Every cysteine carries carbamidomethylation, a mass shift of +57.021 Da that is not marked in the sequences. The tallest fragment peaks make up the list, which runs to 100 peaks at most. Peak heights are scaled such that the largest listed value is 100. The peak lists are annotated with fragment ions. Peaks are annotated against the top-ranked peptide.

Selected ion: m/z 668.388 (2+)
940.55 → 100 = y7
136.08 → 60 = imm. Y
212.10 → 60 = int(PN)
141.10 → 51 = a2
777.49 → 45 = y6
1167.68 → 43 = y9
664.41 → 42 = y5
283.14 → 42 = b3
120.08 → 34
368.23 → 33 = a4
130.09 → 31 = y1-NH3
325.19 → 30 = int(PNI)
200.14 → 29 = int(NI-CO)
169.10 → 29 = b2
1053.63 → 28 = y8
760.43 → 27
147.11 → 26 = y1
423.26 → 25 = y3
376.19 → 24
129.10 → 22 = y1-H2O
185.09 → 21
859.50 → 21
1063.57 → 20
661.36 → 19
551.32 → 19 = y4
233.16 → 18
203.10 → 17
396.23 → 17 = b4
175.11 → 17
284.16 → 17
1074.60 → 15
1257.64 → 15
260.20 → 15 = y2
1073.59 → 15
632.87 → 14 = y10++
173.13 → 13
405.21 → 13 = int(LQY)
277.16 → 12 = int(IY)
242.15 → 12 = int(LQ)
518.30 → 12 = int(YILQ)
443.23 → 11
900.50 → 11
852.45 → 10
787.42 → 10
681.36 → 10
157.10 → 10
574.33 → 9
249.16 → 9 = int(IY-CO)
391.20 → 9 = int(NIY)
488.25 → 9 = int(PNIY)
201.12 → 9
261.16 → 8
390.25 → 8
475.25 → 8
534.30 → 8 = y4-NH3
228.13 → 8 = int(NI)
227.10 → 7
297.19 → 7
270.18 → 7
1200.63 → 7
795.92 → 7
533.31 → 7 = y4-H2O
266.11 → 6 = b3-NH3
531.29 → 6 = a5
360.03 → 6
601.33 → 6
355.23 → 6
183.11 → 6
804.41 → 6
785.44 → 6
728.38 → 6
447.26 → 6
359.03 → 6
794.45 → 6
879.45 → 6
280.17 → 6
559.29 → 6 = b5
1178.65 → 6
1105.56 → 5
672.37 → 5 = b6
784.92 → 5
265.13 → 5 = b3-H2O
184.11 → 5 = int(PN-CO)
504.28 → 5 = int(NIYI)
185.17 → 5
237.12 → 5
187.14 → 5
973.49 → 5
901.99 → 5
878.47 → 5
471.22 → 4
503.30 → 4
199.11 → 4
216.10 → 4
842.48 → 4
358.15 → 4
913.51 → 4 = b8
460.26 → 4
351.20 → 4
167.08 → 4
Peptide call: APNIYILQYLK
Estimated probability: 99%
PTMs: none
Molecular formula: C65H102N14O16
Matched intensity: 61%
Cleavage: one end was not made by the enzyme

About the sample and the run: Sample source (organism): Dicentrarchus labrax. Sample details: material: blood serum. Protease used: trypsin. Measured on Orbitrap Exploris 480.